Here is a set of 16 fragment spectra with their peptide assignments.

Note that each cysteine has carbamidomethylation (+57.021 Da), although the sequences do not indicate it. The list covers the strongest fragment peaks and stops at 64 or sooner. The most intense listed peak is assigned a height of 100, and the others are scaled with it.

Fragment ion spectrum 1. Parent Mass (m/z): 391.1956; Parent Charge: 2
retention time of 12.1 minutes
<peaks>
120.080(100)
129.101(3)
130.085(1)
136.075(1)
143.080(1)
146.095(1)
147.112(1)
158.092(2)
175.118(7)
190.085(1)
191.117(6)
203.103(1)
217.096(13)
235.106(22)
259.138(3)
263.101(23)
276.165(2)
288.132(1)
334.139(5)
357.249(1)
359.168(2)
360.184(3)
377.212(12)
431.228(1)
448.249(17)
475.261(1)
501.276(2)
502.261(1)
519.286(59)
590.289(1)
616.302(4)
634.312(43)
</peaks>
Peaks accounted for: imm F 120.080, internal AA 143.080, y1-NH3 158.092, y1 175.118, internal TT 203.103, a2 235.106, y2-NH3 259.138, b2 263.101, y2 276.165, b3 334.139, y3-NH3 360.184, y3 377.212, y4 448.249, y5-H2O 501.276, y5-NH3 502.261, y5 519.286, y6-H2O 616.302, y6 634.312
Putative peptide: FDAATTR (firm, 99%)

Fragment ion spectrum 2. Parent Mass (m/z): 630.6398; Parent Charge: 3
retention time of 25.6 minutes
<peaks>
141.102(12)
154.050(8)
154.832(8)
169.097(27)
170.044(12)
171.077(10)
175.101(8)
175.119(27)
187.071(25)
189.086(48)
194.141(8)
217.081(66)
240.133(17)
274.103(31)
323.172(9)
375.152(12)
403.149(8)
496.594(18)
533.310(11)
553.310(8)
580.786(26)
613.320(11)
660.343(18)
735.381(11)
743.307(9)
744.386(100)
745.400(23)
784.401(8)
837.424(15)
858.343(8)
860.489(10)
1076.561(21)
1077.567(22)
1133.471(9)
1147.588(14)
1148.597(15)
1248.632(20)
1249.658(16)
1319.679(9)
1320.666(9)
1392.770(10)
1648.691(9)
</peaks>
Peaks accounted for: internal PA-CO 141.102, internal PA 169.097, y1 175.119, internal EG 187.071, a2 189.086, b2 217.081, internal PAA 240.133, b3 274.103, a4 375.152, b4 403.149, y4 533.310, y12^2 660.343, y14-H2O^2 735.381, b8 743.307, y14^2 744.386, y16^2 837.424, y7 860.489, y9 1076.561, y9 isotope 1077.567, y10 1147.588, y10 isotope 1148.597, y11 1248.632, y12 1319.679
Putative peptide: SEGEPAATASEDLVTEKR (firm, 99%)

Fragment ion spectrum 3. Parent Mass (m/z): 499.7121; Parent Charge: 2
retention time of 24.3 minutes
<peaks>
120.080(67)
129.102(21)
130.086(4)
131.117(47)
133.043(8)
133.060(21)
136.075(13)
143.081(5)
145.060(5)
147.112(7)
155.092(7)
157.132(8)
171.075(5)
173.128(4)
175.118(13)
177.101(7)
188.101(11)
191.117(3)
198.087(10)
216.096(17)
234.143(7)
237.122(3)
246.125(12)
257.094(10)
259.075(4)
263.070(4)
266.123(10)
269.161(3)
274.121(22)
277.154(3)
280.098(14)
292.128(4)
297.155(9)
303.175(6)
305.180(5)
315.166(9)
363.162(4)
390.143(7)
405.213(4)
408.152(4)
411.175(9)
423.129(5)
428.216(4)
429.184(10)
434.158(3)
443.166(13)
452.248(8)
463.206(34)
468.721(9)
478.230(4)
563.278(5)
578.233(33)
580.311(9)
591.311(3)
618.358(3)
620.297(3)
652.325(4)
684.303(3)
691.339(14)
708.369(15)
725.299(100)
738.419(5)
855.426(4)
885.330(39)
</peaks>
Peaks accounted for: imm F 120.080, imm C(cam) 133.043, y1 175.118, a2 246.125, b2 274.121, y3 303.175, internal CFD 423.129, y7-H2O^2 434.158, y7^2 443.166, y4 463.206, y5 578.233, y6 725.299, y7 885.330
Putative peptide: LCFDCGAR (firm, 99%)

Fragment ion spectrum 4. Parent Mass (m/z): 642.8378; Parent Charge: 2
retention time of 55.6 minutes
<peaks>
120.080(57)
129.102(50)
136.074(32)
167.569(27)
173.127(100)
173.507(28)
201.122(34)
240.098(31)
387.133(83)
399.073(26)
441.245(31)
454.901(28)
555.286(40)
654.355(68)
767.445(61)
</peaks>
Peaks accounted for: imm F 120.080, y1-H2O 129.102, b2-H2O 240.098, b3-H2O 387.133, y3 441.245, y4 555.286, y5 654.355, y6 767.445
Putative peptide: EQM[Oxidation]LLVNFFK (good, 90%)

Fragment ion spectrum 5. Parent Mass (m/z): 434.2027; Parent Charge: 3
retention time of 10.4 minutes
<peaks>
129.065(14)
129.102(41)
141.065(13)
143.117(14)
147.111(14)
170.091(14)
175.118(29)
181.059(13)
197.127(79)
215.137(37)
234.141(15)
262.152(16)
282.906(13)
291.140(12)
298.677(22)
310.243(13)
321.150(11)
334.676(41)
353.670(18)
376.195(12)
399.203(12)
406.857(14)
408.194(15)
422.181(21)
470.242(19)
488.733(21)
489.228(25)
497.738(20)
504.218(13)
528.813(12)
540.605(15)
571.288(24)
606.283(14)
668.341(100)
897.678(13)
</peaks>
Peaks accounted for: y1 175.118, a2 215.137, y2 262.152, y6^2 334.676, y7-CH4SO^2 376.195, y3 399.203, y7^2 408.194, y4 470.242, y5 571.288, y6 668.341
Putative peptide: ELENM[Oxidation]PTAHSR (firm, 99%)

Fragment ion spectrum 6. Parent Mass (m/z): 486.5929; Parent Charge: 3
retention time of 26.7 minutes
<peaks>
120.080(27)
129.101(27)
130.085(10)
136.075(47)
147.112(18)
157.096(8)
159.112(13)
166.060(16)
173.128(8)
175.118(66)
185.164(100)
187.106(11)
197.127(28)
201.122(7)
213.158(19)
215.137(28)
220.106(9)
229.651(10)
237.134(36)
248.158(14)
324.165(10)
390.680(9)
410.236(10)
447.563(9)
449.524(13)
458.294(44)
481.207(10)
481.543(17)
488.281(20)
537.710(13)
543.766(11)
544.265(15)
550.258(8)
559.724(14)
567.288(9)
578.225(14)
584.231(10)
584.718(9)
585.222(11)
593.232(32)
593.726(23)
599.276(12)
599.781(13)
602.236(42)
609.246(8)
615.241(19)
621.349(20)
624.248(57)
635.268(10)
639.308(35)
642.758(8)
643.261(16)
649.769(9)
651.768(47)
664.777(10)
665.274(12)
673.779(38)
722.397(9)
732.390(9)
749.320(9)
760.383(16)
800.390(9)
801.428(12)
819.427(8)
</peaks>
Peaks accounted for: y1-H2O 129.101, y1-NH3 130.085, imm Y 136.075, y1 147.112, y4^2 229.651, b2 237.134, y2 248.158, b3 324.165, y7^2 410.236, y4 458.294, y5 621.349, b6 639.308, y6 722.397
Putative peptide: VHSVTDPTYPLTK (firm, 99%)

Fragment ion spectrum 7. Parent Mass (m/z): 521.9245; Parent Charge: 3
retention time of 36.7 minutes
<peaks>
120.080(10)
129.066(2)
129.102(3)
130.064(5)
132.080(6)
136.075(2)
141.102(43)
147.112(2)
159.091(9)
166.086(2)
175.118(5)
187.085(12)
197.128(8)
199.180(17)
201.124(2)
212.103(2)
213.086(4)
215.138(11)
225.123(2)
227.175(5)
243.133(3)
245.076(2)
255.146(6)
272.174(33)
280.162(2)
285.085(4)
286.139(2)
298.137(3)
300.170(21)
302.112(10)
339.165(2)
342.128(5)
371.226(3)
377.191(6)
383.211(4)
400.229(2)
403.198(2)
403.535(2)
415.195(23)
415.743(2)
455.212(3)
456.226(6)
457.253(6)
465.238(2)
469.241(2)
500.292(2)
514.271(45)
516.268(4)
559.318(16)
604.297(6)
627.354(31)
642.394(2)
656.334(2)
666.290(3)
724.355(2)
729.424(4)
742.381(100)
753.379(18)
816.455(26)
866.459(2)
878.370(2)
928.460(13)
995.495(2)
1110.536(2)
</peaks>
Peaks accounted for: y1 175.118, a2 215.138, b2-H2O 225.123, b2 243.133, b3-H2O 339.165, y6^2 377.191, y3 383.211, y10^3 403.198, y10^3 isotope 403.535, y10^2 604.297, y5 656.334, y6 753.379, y7 866.459, y8 995.495, y9 1110.536
Putative peptide: EINPDELPCIAHR (good, 90%)

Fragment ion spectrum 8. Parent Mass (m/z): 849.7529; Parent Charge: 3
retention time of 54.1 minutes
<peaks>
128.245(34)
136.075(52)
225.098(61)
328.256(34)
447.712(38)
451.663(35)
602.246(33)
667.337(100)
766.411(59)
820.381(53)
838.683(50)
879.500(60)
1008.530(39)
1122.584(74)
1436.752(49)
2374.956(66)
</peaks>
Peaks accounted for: imm Y 136.075, b2 225.098, y5 667.337, y6 766.411, b8 820.381, y7 879.500, y8 1008.530, y9 1122.584, y12 1436.752
Putative peptide: SHPPTTAQYQNSLNELVSLYER (good, 90%)

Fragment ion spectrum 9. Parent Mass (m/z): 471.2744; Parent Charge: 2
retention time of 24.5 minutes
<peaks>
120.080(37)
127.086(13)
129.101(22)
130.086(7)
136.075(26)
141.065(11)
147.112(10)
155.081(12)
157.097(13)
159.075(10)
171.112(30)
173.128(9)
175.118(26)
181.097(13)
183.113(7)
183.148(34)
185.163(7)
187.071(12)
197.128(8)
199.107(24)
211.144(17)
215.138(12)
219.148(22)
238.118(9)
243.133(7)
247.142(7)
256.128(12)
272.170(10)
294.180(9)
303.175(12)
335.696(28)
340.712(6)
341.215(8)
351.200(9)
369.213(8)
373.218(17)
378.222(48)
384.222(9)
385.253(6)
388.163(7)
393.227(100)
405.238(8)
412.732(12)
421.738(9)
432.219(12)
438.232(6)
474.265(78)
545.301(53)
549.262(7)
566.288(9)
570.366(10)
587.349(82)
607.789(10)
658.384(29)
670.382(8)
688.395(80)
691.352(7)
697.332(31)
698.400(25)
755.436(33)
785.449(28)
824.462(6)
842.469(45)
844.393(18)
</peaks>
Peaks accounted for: internal GP-CO 127.086, a2 129.101, internal GP 155.081, b2 157.097, internal PT-CO 171.112, y1 175.118, internal PT-H2O 181.097, internal TL-H2O 197.128, internal PT 199.107, internal TL 215.138, internal GPT-H2O 238.118, internal GPT 256.128, y2 272.170, y5^2 294.180, y6-H2O^2 335.696, internal GPTL 369.213, y3 373.218, y7-H2O^2 384.222, y7^2 393.227, y8-H2O^2 412.732, y8^2 421.738, y4 474.265, y5 587.349, y6 688.395, y7 785.449, y8-H2O 824.462, y8 842.469
Putative peptide: VGPTLTTPR (firm, 99%)

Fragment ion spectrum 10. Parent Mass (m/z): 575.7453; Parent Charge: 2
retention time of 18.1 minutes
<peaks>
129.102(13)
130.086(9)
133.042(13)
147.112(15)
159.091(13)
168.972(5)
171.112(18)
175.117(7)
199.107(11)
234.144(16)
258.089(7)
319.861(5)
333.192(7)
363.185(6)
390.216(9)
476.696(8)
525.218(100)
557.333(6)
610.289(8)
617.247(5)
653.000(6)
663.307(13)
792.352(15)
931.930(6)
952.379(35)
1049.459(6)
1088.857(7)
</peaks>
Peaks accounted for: y1-H2O 129.102, y1-NH3 130.086, imm C(cam) 133.042, y1 147.112, imm W 159.091, a2 171.112, b2 199.107, internal PC 258.089, y2 333.192, y3 390.216, y8^2 476.696, y9^2 525.218, y6 663.307, y7 792.352, y8 952.379
Putative peptide: TPCEDGTGWK (firm, 99%)

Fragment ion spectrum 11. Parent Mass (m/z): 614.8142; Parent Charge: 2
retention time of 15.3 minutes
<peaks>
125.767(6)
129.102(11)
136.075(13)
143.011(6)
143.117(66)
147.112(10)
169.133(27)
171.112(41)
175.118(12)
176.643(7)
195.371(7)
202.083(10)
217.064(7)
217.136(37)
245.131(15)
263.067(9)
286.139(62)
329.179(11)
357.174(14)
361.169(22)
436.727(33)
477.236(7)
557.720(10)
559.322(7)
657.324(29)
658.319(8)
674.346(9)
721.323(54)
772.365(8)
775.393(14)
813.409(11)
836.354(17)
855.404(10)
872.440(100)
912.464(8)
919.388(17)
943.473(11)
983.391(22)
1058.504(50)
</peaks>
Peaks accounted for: y1-H2O 129.102, a2 143.117, y1 147.112, b2 171.112, b3 286.139, a4 329.179, b4 357.174, y8^2 436.727, y5 559.322, y6-NH3 657.324, y6 674.346, y7 775.393, y8-NH3 855.404, y8 872.440, y9 943.473, y10 1058.504
Putative peptide: AVDAPTDNQAVK (firm, 99%)

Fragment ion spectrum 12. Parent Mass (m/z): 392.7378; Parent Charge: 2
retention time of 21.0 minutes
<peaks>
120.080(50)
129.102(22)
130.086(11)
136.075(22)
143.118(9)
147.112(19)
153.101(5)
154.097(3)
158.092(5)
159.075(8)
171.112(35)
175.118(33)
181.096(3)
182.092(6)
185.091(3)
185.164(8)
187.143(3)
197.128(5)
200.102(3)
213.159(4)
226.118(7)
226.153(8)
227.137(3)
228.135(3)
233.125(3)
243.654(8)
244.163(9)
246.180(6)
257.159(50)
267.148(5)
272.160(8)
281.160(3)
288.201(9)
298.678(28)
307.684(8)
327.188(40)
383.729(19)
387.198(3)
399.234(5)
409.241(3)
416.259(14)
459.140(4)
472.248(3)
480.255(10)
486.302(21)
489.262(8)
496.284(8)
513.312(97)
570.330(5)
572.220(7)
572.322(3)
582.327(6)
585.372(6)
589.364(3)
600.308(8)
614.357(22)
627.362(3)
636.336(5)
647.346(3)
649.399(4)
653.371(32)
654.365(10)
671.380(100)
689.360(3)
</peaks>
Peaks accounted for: a2 143.118, b2-H2O 153.101, y1-NH3 158.092, internal GT 159.075, b2 171.112, y1 175.118, internal PQ 226.118, a3 244.163, y4^2 257.159, b3 272.160, y2 288.201, y5-H2O^2 298.678, y5^2 307.684, y6-H2O^2 327.188, p-H2O^2 383.729, y3-NH3 399.234, y3 416.259, y4-NH3 496.284, y4 513.312, y5 614.357, y6-H2O 653.371, y6 671.380
Putative peptide: IGTPQLR (firm, 99%)

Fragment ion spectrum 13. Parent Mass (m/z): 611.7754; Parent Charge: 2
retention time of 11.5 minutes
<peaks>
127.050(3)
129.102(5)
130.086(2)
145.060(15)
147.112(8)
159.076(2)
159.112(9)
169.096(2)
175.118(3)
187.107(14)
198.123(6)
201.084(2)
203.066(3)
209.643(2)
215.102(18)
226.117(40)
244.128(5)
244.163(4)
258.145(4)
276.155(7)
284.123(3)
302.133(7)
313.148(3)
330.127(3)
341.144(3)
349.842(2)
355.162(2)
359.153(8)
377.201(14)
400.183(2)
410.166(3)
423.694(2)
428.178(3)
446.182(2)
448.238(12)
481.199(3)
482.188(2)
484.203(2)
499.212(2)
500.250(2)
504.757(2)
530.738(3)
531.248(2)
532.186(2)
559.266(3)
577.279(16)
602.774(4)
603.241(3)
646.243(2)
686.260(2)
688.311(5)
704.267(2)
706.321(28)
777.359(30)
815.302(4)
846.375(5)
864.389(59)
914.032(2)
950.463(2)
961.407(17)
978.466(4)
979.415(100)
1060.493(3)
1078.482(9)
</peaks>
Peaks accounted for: b2-H2O 127.050, y1-H2O 129.102, y1-NH3 130.086, b2 145.060, y1 147.112, internal SA 159.076, internal SV-CO 159.112, internal SV-H2O 169.096, internal SV 187.107, internal AE 201.084, internal DS 203.066, internal VD 215.102, b3-H2O 226.117, b3 244.128, y2-H2O 258.145, y2 276.155, internal SVD-H2O 284.123, internal SVD 302.133, internal AEE 330.127, b4-H2O 341.144, b4 359.153, y3 377.201, y8-H2O^2 423.694, b5-H2O 428.178, b5 446.182, y4 448.238, b6-H2O 499.212, y10-H2O^2 530.738, y5-H2O 559.266, y5 577.279, y6-H2O 688.311, y6 706.321, y7 777.359, y8-H2O 846.375, y8 864.389, y9-H2O 961.407, y9 979.415, y10 1078.482
Putative peptide: GSVDSAEEATEK (firm, 99%)

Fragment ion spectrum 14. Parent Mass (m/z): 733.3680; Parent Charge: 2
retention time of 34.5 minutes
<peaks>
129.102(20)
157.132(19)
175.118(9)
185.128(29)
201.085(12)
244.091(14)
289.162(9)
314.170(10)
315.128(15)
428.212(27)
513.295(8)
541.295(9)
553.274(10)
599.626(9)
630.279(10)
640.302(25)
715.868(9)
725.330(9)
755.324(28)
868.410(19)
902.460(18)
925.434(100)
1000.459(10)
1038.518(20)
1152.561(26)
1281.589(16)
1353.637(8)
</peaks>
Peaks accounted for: a2 157.132, y1 175.118, b2 185.128, internal AE 201.085, internal EN 244.091, b3 314.170, internal AEN 315.128, b4 428.212, b5 541.295, y4 553.274, y5 640.302, y6 755.324, y7 868.410, y8 925.434, y9 1038.518, y10 1152.561, y11 1281.589
Putative peptide: IAENLGLDSTNYR (firm, 99%)

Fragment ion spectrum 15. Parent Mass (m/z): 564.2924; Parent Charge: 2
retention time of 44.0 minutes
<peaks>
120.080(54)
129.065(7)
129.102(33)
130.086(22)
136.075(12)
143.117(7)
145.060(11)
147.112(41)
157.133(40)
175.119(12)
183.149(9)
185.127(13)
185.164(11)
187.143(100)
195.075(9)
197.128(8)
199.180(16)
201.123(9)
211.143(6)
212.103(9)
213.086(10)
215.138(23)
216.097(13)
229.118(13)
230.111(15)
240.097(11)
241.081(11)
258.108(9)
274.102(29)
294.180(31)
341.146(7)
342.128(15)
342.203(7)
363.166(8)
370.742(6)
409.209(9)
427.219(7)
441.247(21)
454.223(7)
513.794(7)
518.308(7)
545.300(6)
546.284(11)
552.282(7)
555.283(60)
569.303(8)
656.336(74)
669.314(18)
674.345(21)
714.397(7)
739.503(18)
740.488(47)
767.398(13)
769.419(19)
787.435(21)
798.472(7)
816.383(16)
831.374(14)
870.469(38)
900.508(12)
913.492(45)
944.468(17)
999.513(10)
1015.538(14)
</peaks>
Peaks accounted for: imm F 120.080, y1-H2O 129.102, y1-NH3 130.086, y1 147.112, internal TL-CO 187.143, internal TL-H2O 197.128, internal LS 201.123, internal TL 215.138, internal SQ 216.097, a2 230.111, b2-H2O 240.097, b2-NH3 241.081, b2 258.108, y2 294.180, b3-H2O 341.146, b3-NH3 342.128, internal SQF 363.166, y7-NH3^2 427.219, y3 441.247, b4-H2O 454.223, y4-NH3 552.282, p-H2O^2 555.283, y4 569.303, y5 656.336, b6-H2O 669.314, y6 769.419, b7-H2O 816.383, y7 870.469, y8 999.513
Putative peptide: QETLSQFFK (firm, 99%)

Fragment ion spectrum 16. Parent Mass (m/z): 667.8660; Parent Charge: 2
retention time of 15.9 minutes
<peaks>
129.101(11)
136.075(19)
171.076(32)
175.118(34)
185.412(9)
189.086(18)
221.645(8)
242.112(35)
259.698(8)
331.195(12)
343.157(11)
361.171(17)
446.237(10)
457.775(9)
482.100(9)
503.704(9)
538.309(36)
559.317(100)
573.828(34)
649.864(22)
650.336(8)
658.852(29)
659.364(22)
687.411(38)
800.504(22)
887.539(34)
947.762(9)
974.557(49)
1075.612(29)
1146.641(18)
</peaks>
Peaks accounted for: b2-H2O 171.076, y1 175.118, b2 189.086, b3-H2O 242.112, b4-H2O 343.157, b4 361.171, y10^2 538.309, y5 559.317, y11^2 573.828, p-H2O^2 658.852, p-NH3^2 659.364, y6 687.411, y7 800.504, y8 887.539, y9 974.557, y10 1075.612, y11 1146.641
Putative peptide: STATSSLKPSVTR (firm, 99%)

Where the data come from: This one is from Caenorhabditis elegans. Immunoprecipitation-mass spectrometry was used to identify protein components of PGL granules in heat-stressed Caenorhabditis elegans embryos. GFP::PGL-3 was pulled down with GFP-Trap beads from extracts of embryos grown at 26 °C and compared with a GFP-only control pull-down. Sample details: material: embryos; treatment: heat stress (26 °C); extract: GFP-Trap immunoprecipitation. Proteins were proteolysed with trypsin. Fragment spectra were generated by HCD and measured on Orbitrap Exploris 480.